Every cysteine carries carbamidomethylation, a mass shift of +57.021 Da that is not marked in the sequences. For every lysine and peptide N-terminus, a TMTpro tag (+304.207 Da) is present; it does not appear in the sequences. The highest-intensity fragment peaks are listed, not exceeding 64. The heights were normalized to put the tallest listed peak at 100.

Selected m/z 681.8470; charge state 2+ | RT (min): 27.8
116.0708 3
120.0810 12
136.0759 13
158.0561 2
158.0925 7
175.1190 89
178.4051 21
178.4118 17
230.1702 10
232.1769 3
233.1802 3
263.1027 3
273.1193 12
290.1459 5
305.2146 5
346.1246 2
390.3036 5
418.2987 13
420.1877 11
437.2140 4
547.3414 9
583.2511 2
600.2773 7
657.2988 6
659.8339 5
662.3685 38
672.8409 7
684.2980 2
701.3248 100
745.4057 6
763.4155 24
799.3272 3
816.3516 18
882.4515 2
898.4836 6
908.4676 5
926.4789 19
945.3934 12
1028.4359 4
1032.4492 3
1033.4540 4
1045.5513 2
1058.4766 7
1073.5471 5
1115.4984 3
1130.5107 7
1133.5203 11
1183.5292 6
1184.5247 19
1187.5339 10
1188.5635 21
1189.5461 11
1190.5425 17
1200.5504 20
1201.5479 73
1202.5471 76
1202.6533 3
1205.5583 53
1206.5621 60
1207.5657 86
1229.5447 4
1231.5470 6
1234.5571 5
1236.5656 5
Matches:
- LEDTYFDR [confident]
Mods: only the fixed ones | Chemical formula: C55[13C]7H92N12[15N]2O20 | Share of listed intensity explained: 45% | Backbone bonds with an ion: 7 of 7 | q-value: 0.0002 | Protein: Hydroxymethylglutaryl-CoA synthase, cytoplasmic (HMGCS1, Q01581) | Species: Homo sapiens
Peak identities: 175.1190 y(1)+; 290.1459 y(2)+; 437.2140 y(3)+; 600.2773 y(4)+; 701.3248 y(5)+; 816.3516 y(6)+; 945.3934 y(7)+; 418.2987 b(1)+; 547.3414 b(2)+; 662.3685 b(3)+; 763.4155 b(4)+; 926.4789 b(5)+; 1073.5471 b(6)+; 1188.5635 b(7)+; 158.0925 y(1)-NH3+; 273.1193 y(2)-NH3+; 420.1877 y(3)-NH3+; 583.2511 y(4)-NH3+; 684.2980 y(5)-NH3+; 799.3272 y(6)-NH3+; 745.4057 b(4)-H2O+; 908.4676 b(5)-H2O+; 390.3036 a(1)+; 898.4836 a(5)+; 1045.5513 a(6)+; 672.8409 precursor-H2O++; 263.1027 int(FD); 346.1246 int(EDT); 120.0810 imm F; 136.0759 imm Y; 305.2146 tag ion

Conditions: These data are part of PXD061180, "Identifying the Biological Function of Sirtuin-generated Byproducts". Source species: Homo sapiens. Sample details: strain: HCT116; material: cell lysate; extract: soluble fraction after 48-58 °C heat gradient; multiplexed treatments: water control, O-acetyl-ADP-ribose, ADP-ribose, nicotinamide, NAD, AMP (1 mM each). The digest was prepared with trypsin. Instrument: Orbitrap Fusion Lumos, HCD.